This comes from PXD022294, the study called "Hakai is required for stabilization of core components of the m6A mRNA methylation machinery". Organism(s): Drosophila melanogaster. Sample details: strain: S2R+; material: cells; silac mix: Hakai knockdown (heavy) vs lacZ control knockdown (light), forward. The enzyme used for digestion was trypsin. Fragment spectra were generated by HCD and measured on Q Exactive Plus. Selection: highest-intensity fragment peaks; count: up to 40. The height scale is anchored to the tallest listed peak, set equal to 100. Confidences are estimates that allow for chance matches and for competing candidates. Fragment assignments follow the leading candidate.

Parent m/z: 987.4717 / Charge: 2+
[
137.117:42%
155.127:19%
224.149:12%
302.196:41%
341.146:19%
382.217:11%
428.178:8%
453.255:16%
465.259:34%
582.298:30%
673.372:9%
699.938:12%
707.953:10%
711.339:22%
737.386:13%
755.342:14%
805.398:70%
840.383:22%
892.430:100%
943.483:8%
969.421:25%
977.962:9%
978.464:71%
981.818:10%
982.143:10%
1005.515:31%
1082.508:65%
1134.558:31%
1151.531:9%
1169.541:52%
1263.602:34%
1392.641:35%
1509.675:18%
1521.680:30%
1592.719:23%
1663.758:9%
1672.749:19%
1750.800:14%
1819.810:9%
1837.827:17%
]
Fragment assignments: 137.117 y1-H2O+, 155.127 y1+, 224.149 b2+, 302.196 y2+, 341.146 internal PNE, 382.217 b4+, 428.178 internal SPNE, 453.255 b5+, 465.259 y3+, 582.298 b6+, 711.339 b7+, 755.342 b14++, 805.398 y6+, 840.383 b8+, 892.430 y7+, 969.421 b9+, 978.464 precursor-H2O++, 1005.515 y8+, 1082.508 b10+, 1134.558 y9+, 1151.531 b11-H2O+, 1169.541 b11+, 1263.602 y10+, 1392.641 y11+, 1509.675 b14+, 1521.680 y12+, 1592.719 y13+, 1663.758 y14+, 1672.749 b15+, 1750.800 y15+, 1819.810 b16+, 1837.827 y16+
Leading candidate: K(+8.01)SSAAEEEEISPNEYFK(+8.01) 0.99
Mods: a heavy SILAC label on K1 and a heavy SILAC label on K17 | Theoretical neutral mass: 1972.9237 Da | Precursor error: +2.6 ppm | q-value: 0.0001 | Precursor neutral mass: 1972.929 Da